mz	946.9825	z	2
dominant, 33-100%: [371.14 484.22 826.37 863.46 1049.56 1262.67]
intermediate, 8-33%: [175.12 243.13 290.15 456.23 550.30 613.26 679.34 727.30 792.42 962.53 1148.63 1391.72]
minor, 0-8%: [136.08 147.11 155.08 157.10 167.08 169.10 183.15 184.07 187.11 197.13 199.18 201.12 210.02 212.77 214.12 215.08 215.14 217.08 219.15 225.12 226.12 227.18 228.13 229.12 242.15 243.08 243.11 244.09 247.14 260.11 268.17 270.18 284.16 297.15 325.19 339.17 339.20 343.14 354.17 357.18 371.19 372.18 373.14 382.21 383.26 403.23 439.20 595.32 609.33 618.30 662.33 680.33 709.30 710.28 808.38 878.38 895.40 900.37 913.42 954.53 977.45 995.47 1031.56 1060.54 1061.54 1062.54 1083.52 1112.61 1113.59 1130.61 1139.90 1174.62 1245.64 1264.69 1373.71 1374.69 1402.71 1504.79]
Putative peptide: QMQLENVSVALEFLDR selected as M+1 [high, 90%]
Modified residues: none; Molecular formula: C82H134N22O27S; Monoisotopic mass: 1890.9509 Da; Order taken from the database: Q1-M2
Assigned peaks:
- internal VS-H2O, 169.10
- y1+, 175.12
- internal VS, 187.11
- internal LD-CO, 201.12
- internal NV, 214.12
- internal LE-CO, 215.14
- internal LE-H2O, 225.12
- internal LD, 229.12
- internal QL, 242.15
- b2-NH3+, 243.08
- internal LE, 243.13
- internal EN, 244.09
- b2+, 260.11
- y2+, 290.15
- internal LEN-H2O, 339.17
- internal LEN, 357.18
- b3-NH3+, 371.14
- y3+, 403.23
- b4-NH3+, 484.22
- y4+, 550.30
- b5-NH3+, 613.26
- y5+, 679.34
- b6-NH3+, 727.30
- y6+, 792.42
- b7-NH3+, 826.37
- y7+, 863.46
- y8+, 962.53
- y9-H2O+, 1031.56
- y9+, 1049.56
- b10-NH3+, 1083.52
- y10+, 1148.63
- y11-NH3+, 1245.64
- y11+, 1262.67
- y12-H2O+, 1373.71
- y12-NH3+, 1374.69
- y12+, 1391.72
- y13+, 1504.79

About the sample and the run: The sample under study is from Homo sapiens. Recorded for this sample: material: lung tissue; clinical group: adjacent non-malignant lung tissue; method: nanoLC-MS/MS, Q Exactive Plus, data-dependent, label-free. Digest: trypsin. Fragmentation type: HCD.